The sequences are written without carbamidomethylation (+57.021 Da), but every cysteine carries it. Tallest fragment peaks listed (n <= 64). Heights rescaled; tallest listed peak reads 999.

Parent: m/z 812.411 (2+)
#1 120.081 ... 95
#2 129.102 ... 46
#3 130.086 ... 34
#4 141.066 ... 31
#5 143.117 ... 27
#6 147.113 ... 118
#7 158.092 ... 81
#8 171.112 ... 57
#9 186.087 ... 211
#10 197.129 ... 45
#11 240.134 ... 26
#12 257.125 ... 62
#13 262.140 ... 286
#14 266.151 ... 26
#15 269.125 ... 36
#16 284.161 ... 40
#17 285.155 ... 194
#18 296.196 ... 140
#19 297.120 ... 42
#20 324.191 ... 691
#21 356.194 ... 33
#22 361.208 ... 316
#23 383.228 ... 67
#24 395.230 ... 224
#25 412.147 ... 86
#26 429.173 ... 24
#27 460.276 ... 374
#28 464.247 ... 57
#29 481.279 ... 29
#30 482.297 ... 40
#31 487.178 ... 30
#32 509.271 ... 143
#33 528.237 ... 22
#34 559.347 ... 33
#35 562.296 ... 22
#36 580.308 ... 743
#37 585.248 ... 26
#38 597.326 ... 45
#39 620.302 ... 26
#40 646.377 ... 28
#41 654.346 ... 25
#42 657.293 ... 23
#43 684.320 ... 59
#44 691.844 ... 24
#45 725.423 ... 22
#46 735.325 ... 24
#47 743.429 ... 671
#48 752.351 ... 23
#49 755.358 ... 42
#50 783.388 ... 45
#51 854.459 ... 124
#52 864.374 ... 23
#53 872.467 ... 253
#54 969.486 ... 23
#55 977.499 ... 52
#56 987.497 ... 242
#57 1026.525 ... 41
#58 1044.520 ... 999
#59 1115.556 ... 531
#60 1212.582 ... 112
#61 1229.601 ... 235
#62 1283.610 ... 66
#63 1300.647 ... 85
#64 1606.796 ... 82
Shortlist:
* (-17.03)-QIVANAGDEPSVVVDK, 99%
PTMs: cyclisation to pyroglutamate on the N-terminus | Intensity explained: 90% | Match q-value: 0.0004 | Measured neutral mass: 1622.807 Da
Annotation:
129.102,y1-H2O
130.086,y1-NH3
143.117,VA-CO internal
147.113,y1
158.092,AN-CO internal
171.112,VA internal
186.087,AN internal
197.129,a2
257.125,ANA internal
262.140,y2
266.151,PSV-H2O internal
284.161,PSV internal
285.155,VAN internal
296.196,a3
324.191,b3
356.194,VANA internal
361.208,y3
383.228,PSVV internal
395.230,b4
460.276,y4
481.279,a5
482.297,PSVVV internal
509.271,b5
559.347,y5
562.296,b6-H2O
580.308,b6
597.326,PSVVVD internal
620.302,b7-NH3
646.377,y6
691.844,y14-NH3 2+
725.423,y7-H2O
735.325,b8-NH3
743.429,y7
752.351,b8
854.459,y8-H2O
864.374,b9-NH3
872.467,y8
969.486,y9-H2O
987.497,y9
1044.520,y10
1115.556,y11
1212.582,y12-NH3
1229.601,y12
1283.610,y13-NH3
1300.647,y13

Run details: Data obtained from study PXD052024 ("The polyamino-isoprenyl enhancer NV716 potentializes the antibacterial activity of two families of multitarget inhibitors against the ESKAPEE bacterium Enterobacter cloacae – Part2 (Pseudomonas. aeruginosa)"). The material is from Pseudomonas aeruginosa BWHPSA046. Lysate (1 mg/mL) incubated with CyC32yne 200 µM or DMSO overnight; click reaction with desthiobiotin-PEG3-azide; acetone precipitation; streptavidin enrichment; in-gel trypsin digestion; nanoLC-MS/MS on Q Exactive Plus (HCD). Recorded for this sample: strain: PAO1; material: total cell lysate; extract: streptavidin enrichment of desthiobiotin-clicked proteins. The enzyme used for digestion was trypsin. The mass spectrometer used for acquisition was Q Exactive Plus. The software merged each recognised isotope cluster into one peak at charge 1.